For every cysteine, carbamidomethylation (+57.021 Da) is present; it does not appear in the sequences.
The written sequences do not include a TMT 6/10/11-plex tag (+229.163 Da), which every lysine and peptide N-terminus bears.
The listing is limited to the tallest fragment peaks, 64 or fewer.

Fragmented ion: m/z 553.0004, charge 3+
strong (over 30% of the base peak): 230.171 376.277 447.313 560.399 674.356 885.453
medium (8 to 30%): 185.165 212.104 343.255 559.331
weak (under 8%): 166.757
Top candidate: LSEDPNIVIAK [0.99]
Modified residues: only the fixed ones
Chemical formula: C69[13C]8H131N15[15N]2O22
Mass error: -4.2 ppm
Backbone bonds with an ion: 7 of 10
Protein: Protein disulfide-isomerase (pdia3, A0A8M1NXI0)
Precursor neutral mass: 1655.979 Da
Fragment ions: 212.10 int. PN, 230.17 intact tag, 343.26 b1, 376.28 y1, 447.31 y2, 559.33 b3, 560.40 y3, 674.36 b4, 885.45 b6

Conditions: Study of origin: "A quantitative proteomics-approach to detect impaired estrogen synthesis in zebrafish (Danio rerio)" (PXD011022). Species sampled: Danio rerio. Conditions of this sample: material: testis; time: 21 days exposure. Proteins were cut into peptides with trypsin. Mass spectrometer: Q Exactive.